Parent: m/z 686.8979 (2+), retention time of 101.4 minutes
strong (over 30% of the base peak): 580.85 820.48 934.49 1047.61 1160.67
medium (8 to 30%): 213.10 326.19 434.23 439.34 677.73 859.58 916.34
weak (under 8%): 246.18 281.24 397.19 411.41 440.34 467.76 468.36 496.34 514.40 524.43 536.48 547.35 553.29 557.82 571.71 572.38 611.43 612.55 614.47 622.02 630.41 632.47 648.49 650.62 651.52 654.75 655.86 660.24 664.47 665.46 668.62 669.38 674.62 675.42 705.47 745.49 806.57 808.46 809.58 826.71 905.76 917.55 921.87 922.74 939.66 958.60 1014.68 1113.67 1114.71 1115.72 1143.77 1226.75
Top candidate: IVLINN[Deamidated]GTLGMVK (very high)
Mods: deamidation on N6 | Chemical formula: C61H109N15O18S | Protein: Acetolactate synthase (ilvB, A0A0H3K9N7) | Protein positions: 493-505 | Species: Staphylococcus aureus
Peak annotations:
m/z 934.49: y9
m/z 580.85: y11 2+
m/z 1047.61: y10
m/z 1160.67: y11
m/z 820.48: y8
m/z 326.19: b3
m/z 439.34: b4
m/z 916.34: y9-H2O
m/z 213.10: b2
m/z 677.73: parent-H2O 2+
m/z 434.23: y4
m/z 705.47: y7
m/z 411.41: a4
m/z 467.76: y9 2+
m/z 648.49: y6
m/z 1226.75: b12
m/z 547.35: y5
m/z 524.43: y10 2+
m/z 808.46: b8-H2O
m/z 939.66: b9
m/z 246.18: y2
m/z 536.48: b5-NH3
m/z 440.34: b4 isotope

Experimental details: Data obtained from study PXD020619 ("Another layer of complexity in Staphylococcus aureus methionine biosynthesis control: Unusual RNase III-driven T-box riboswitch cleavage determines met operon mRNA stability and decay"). The analysed material came from Staphylococcus aureus subsp. aureus str. Newman. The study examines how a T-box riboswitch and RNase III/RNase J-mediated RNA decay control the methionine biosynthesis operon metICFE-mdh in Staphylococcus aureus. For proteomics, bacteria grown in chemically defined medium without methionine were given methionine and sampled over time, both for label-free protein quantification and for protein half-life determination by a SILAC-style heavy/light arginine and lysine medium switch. Sample details: strain: Newman; material: cells; medium: chemically defined medium without methionine; treatment: methionine addition after methionine deprivation; dose: 10 mM methionine; time: 240 min after methionine addition; method: Orbitrap Elite, label-free. Proteins were subjected to digestion with trypsin. Fragmentation | CID. The fragment scans are low resolution (about ±0.5 m/z).